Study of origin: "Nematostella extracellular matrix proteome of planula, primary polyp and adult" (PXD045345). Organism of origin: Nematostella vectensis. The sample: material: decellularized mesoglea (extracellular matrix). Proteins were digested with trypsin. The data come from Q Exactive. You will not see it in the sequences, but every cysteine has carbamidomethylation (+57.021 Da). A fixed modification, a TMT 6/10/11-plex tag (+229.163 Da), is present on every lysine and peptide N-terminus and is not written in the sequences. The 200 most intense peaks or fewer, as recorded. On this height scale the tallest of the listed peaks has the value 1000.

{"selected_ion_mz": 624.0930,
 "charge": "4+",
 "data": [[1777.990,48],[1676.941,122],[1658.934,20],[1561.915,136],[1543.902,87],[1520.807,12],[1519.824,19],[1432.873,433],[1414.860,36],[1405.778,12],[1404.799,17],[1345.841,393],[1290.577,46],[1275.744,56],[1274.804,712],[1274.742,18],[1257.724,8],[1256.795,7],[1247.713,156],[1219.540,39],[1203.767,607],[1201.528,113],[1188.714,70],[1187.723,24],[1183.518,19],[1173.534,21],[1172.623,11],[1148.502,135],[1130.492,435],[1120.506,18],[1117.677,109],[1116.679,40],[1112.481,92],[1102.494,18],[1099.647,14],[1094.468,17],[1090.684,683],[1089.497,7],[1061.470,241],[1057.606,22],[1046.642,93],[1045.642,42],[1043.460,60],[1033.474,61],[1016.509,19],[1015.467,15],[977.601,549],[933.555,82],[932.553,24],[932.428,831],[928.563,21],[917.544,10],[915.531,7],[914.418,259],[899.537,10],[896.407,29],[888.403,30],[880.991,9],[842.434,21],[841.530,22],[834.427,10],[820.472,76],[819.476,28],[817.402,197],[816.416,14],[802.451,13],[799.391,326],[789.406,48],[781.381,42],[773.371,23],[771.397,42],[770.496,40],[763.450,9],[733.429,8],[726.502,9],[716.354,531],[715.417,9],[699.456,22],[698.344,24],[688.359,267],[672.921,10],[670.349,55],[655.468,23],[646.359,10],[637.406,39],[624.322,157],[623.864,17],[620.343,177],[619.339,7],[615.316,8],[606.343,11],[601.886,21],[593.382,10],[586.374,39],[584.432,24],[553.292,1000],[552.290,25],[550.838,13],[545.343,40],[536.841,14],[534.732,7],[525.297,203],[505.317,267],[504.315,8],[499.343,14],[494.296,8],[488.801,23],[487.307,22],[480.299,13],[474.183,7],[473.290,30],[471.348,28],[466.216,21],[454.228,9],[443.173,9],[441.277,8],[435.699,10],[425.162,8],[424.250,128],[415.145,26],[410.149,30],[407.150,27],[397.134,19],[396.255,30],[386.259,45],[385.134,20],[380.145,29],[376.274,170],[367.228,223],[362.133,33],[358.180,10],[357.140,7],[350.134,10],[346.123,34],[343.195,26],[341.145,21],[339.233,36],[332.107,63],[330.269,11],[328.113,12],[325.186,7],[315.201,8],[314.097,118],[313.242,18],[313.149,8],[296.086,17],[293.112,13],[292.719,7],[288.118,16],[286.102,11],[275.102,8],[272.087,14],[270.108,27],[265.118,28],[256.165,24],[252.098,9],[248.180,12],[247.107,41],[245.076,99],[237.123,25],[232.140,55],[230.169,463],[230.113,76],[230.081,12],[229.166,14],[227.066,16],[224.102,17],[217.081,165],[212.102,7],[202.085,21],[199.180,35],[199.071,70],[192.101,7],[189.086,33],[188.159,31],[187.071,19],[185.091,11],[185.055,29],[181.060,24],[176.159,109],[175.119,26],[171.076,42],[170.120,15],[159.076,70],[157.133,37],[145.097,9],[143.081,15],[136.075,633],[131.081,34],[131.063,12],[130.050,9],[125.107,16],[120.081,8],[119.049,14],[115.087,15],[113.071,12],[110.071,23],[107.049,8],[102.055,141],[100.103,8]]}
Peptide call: HGEYTDESAALIKDEK
ID confidence: 99%
Elemental formula: C101[13C]12H180N23[15N]3O36 | Calculated monoisotopic mass: 2492.3367 Da | Backbone bonds with an ion: 15 of 15 | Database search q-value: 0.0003 | Observed mass: 2492.343 Da | Order not fixed by the main ion series: none
Ion assignments:
y1: 376.27
y2: 505.32
y3: 620.34
y4: 977.60
y5: 1090.68
y6: 1203.77
y7: 1274.80
y8: 1345.84
y9: 1432.87
y10: 1561.92
y11: 1676.94
y12: 1777.99
b1: 367.23
b2: 424.25
b3: 553.29
b4: 716.35
b5: 817.40
b6: 932.43
b7: 1061.47
b8: 1148.50
b9: 1219.54
b10: 1290.58
y2-18: 487.31
y4-18(2+): 480.30
y5-18(2+): 536.84
y6-18(2+): 593.38
y7-18: 1256.80
y9-18: 1414.86
y10-18: 1543.90
y11-18: 1658.93
y12-17(2+): 880.99
b4-18: 698.34
b5-18: 799.39
b6-18: 914.42
b7-18: 1043.46
b8-18: 1130.49
b9-18: 1201.53
a1: 339.23
a2: 396.26
a3: 525.30
a4: 688.36
a5: 789.41
a7: 1033.47
a8: 1120.51
int. AA-28: 115.09
int. SA-28: 131.08
int. AA: 143.08
int. SA: 159.08
int. GE: 187.07
int. TD-28: 189.09
int. TD-18: 199.07
int. SAA-18: 212.10
int. TD: 217.08
int. DE-18: 227.07
int. SAA: 230.11
int. YT-28: 237.12
int. DE: 245.08
int. YT-18: 247.11
int. AAL: 256.17
int. YT: 265.12
int. ESA-18: 270.11
int. EY-18: 275.10
int. ESA: 288.12
int. EY: 293.11
int. DES-18: 314.10
int. TDE-18: 328.11
int. DES: 332.11
int. SAAL: 343.20
int. TDE: 346.12
int. GEY: 350.13
int. YTD-18: 362.13
int. YTD: 380.15
int. IK: 471.35
int. KD: 473.29
int. LIK: 584.43
int. IKD: 586.37
int. ALIK: 655.47
int. LIKD: 699.46
int. IKDE: 715.42
Imm-E: 102.06
Imm-H: 110.07
Imm-Y: 136.08
whole tag: 230.17